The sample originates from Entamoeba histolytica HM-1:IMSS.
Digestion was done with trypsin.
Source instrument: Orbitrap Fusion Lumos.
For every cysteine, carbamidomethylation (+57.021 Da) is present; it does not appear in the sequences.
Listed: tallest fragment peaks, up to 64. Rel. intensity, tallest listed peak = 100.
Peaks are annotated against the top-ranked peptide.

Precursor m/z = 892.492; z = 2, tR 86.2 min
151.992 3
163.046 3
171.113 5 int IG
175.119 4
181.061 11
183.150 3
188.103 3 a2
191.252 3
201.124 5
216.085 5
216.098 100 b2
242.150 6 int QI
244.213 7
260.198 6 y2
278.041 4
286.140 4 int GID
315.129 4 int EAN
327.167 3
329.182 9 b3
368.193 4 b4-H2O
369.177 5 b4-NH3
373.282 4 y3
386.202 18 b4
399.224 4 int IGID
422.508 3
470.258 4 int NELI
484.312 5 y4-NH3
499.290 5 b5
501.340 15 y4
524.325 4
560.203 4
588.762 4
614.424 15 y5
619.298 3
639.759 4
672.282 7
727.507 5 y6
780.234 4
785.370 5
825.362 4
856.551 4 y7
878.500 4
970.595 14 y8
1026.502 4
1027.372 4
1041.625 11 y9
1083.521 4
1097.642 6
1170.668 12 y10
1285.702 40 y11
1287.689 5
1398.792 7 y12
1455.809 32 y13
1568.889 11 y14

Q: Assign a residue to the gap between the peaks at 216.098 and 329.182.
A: Difference 113.084, in line with leucine or isoleucine (L/I) (residue mass 113.084).

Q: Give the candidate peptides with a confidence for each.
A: SQIGIDEANELIQLIK
Chance of being right: 0.99
Next best: nothing close

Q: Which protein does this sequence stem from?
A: Scavenger mRNA decapping enzyme, putative (EHI_192480, C4M1G8), residues 32 to 47.

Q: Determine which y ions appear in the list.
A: y2, y3, y4, y5, y6, y7, y8, y9, y10, y11, y12, y13 and y14.